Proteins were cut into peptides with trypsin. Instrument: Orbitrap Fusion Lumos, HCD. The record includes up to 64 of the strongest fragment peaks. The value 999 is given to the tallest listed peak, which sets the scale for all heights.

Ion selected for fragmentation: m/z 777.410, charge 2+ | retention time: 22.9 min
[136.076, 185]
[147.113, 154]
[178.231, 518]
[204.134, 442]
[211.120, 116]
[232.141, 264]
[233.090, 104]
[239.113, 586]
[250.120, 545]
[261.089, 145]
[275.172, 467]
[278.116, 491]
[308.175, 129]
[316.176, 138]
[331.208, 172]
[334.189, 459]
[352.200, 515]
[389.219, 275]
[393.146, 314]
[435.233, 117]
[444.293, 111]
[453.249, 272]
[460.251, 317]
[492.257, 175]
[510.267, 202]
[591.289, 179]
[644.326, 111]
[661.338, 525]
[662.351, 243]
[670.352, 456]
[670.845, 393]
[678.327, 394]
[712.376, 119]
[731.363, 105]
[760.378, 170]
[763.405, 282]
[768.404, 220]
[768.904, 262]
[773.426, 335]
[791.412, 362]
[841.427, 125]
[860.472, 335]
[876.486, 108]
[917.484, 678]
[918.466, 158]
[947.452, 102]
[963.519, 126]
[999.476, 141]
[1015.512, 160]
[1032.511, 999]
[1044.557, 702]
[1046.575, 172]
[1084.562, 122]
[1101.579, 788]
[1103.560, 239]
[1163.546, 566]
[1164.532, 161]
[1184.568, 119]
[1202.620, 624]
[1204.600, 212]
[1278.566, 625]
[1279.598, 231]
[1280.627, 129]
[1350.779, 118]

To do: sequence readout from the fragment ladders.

From precursor m/z 777.410 and charge 2+, the neutral mass comes to 1552.805 Da.

With water plus a proton (19.018) as the starting point, the y ladder from the C-terminus reads:
y1 147.113: +128.095 = K
y2 204.134: +57.021 = G
y3 275.172: +71.038 = A
y4 389.219: +114.047 = N
y5 460.251: +71.032 = A
y6 591.289: +131.038 = M
y7 678.327: +87.038 = S
y8 791.412: +113.085 = L/I
y? 1044.557: +253.145 = a gap that may be P + R (this step gives no order)
y? 1101.579: +57.022 = G
y? 1202.620: +101.041 = T
What remains between the final y ion and the whole peptide (MH+)? 351.19 = a stretch of undetermined residues

b ions read from the N-terminal end; the starting point is a proton (1.007):
b? 352.200: +351.193 = a stretch of undetermined residues
b? 453.249: +101.049 = T
b? 510.267: +57.018 = G
b? 763.405: +253.138 = a gap that may be P + R (this step gives no order)
b? 876.486: +113.081 = L/I
b? 963.519: +87.033 = S

Putting the steps together: <gap 351.193>TG<gap 253.138>LSMANAGK. This is not a full sequence. Any L could be I.

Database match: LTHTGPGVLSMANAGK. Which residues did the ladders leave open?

The gap of 351.193 is LTH, calculated 351.191.
The gap of 253.138 is PGV, calculated 253.143.
Whole peptide: calculated 1552.803 Da, measured 1552.805.

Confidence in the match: 0.99
Annotated peaks: 1101.58 y12 | 1044.56 y11 | 1202.62 y13 | 239.11 TH internal | 661.34 y14-H2O++ | 352.20 b3 | 275.17 y3 | 334.19 b3-H2O | 670.35 y14++ | 204.13 y2 | 678.33 y7 | 791.41 y8 | 460.25 y5 | 763.41 b8 | 389.22 y4 | 453.25 b4 | 768.90 p-NH3++ | 768.40 p-H2O++ | 510.27 b5 | 591.29 y6 | 492.26 b5-H2O | 147.11 y1 | 963.52 b10 | 1084.56 y12-NH3 | 435.23 b4-H2O | 211.12 TH-CO internal | 876.49 b9